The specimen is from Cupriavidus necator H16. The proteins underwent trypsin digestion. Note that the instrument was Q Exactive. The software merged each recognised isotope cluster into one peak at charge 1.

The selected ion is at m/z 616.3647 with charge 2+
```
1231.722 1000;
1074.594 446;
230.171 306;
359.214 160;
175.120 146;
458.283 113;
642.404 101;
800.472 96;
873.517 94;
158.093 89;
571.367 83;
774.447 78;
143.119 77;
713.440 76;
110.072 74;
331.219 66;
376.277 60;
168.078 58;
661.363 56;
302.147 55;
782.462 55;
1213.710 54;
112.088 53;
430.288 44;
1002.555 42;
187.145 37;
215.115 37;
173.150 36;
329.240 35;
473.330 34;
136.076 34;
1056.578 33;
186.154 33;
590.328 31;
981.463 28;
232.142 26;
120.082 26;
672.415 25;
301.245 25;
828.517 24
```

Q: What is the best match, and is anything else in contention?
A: (tmt)-EVIAASISGR
ID confidence: firm, 99%
Alternative assignments: nothing close

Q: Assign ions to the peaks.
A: immonium R-NH3 = 112.09, y(1)-NH3 = 158.09, y(1) = 175.12, y(2)-NH3 = 215.12, whole tag = 230.17, y(2) = 232.14, y(3)-NH3 = 302.15, a(1) = 331.22, b(1) = 359.21, a(2) = 430.29, b(2) = 458.28, b(3) = 571.37, y(6) = 590.33, b(4) = 642.40, y(7) = 661.36, b(5) = 713.44, y(8) = 774.45, b(6)-H2O = 782.46, b(6) = 800.47, y(9) = 873.52, precursor = 1231.72

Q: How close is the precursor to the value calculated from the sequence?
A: Error in ppm: +1.1 (calculated m/z 616.3640).